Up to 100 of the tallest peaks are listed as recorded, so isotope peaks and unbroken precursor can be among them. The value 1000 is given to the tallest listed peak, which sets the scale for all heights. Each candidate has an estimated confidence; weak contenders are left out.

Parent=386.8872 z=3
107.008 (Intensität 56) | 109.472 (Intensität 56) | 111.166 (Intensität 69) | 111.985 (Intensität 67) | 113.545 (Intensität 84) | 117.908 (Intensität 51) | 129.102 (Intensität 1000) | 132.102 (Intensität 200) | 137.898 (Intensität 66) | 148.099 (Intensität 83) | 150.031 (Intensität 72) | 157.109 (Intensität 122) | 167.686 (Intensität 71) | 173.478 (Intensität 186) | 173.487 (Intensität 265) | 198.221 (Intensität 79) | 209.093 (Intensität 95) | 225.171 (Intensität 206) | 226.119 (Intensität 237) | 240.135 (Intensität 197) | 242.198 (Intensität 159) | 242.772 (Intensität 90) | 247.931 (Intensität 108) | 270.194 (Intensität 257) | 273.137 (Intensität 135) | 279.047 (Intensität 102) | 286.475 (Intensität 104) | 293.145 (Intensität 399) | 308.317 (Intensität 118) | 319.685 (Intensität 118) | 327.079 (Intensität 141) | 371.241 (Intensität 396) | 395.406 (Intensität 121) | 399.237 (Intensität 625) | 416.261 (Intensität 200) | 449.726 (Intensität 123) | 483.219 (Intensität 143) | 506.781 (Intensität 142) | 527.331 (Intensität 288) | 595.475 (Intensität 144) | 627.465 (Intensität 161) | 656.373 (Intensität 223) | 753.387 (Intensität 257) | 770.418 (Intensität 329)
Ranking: {"RLEKENKEL": "confident, 98%"}
Chemical formula: C49H87N15O17
Precursor mass error: -0.6 ppm
Share of listed intensity explained: 35%
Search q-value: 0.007
Measured neutral mass: 1157.640 Da
Order not shown by the fragments: R1-L2, K7-E8
Peaks accounted for:
y1: 132.102
b2: 270.194
b3: 399.237
b4: 527.331
b5: 656.373
b6: 770.418
b5-H2O(2+): 319.685
b6-NH3: 753.387
a2: 242.198
a3: 371.241

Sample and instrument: Derived from Homo sapiens. Sample details: run type: fraction series; strain: SK-N-MC expressing HLA-A*02:01; material: cells; health: Ewing sarcoma; treatment: untreated; extract: HLA class I peptides (bb7.2 immunoprecipitation); fraction: 9. Keep in mind that nobody digested this sample with a protease before measuring it. Analysis was carried out on Orbitrap Fusion.